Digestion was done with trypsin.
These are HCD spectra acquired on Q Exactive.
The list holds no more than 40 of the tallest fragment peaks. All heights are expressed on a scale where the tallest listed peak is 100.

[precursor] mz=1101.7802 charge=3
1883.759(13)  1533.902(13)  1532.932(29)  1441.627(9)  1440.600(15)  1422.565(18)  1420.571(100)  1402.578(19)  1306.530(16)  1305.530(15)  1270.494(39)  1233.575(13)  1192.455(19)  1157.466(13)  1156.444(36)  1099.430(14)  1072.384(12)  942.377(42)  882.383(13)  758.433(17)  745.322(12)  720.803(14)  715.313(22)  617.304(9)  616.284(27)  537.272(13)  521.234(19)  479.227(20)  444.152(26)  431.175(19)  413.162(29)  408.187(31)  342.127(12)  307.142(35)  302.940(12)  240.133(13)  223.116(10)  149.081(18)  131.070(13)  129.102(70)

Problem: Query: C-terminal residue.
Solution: Lysine (K).

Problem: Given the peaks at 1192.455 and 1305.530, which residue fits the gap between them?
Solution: Gap of 113.075 observed, consistent with residue mass 113.084 for leucine or isoleucine (L/I).

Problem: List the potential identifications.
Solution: GYKGDGHSC(cam)TEIDPC(cam)ADGLNGGC(cam)HEHATC(cam)K
Confidence: 99%
Alternatives: none

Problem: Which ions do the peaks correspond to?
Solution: 129.10 y1-H2O; 307.14 y2; 408.19 y3; 444.15 DPC(cam)A internal; 479.23 y4; 521.23 b5; 616.28 y5; 715.31 b7; 720.80 y13 2+; 745.32 y6; 882.38 y7; 942.38 y17 2+; 1099.43 y9; 1156.44 y10; 1192.46 b11; 1270.49 y11; 1305.53 b12; 1306.53 b12 isotope; 1402.58 b13-H2O; 1420.57 b13; 1422.57 y13-H2O; 1440.60 y13; 1883.76 y17

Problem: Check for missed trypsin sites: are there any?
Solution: The count is 1, after K3.

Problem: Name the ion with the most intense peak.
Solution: m/z 1420.571 is labelled b13, which refers to the first 13 residues (GYKGDGHSCTEID), charge 1+.

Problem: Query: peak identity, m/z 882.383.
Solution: m/z 882.383 is y7: the last 7 residues (HEHATCK), charge 1+.

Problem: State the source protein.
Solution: Stabilin-2 (STAB2, Q8WWQ8), residues 2113 to 2142.